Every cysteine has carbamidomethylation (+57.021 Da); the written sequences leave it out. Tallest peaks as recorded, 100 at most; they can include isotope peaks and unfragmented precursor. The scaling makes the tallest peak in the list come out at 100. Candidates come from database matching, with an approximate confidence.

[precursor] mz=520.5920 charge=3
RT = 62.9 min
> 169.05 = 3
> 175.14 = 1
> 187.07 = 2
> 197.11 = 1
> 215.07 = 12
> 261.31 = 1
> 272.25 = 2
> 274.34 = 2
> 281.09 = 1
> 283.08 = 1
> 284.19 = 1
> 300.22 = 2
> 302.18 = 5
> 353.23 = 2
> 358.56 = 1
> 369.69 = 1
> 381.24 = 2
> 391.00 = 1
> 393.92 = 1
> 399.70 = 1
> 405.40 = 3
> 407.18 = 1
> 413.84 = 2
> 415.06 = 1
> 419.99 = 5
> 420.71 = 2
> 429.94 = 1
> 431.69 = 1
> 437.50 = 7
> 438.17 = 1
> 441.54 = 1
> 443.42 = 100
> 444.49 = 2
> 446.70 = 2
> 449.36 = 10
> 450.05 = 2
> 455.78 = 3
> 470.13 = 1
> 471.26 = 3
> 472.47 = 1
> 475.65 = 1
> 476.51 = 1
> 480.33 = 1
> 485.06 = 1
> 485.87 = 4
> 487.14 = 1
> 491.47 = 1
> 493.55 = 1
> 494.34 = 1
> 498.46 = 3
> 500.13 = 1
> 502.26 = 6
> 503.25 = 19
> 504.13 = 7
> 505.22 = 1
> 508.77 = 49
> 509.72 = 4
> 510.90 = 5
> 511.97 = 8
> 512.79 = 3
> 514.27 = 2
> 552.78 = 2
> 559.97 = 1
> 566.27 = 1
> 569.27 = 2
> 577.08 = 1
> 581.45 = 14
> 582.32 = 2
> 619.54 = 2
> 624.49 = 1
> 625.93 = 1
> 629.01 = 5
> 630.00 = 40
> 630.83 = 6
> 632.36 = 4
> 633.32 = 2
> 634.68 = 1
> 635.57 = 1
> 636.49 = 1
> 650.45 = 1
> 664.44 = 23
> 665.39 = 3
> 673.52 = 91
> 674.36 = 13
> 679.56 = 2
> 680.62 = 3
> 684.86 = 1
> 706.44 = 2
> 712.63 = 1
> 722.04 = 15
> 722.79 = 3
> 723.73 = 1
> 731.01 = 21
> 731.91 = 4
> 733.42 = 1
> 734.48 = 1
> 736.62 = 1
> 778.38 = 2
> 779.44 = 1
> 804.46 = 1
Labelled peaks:
y5: 632.36
y8(2+) +HAT: 471.26
y10(2+) +GY: 581.45
y11(2+) +P: 630.00
y12(2+) +S: 673.52
y12(3+): 449.36
y13(2+) +D: 731.01
b2 +VD: 215.07
b3 +S: 302.18
y4-17: 502.26
y12-18(2+): 664.44
y12-18(3+): 443.42
y13-18(2+): 722.04
y5 13C: 633.32
ID: VDSPGYHATLNMVR
Probability correct: 0.99
Next best: -
Mods: none | Monoisotopic mass: 1558.7562 Da | Mass error: -1.3 ppm | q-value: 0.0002 | Residues the ladder does not order: G5-Y6, H7-T9, L10-R14

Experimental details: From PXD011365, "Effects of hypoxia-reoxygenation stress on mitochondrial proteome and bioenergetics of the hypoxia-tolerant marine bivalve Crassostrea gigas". Organism of origin: Magallana gigas. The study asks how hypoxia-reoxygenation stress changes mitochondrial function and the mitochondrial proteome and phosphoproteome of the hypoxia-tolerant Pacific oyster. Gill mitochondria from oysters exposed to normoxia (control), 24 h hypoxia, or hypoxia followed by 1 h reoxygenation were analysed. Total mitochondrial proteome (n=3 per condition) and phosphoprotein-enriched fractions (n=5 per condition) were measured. Conditions of this sample: material: gill mitochondria; extract: phosphoprotein-enriched mitochondrial proteins. enzyme=trypsin. MS2 fragmentation method: CID. Fragment m/z values are accurate only to about 0.5.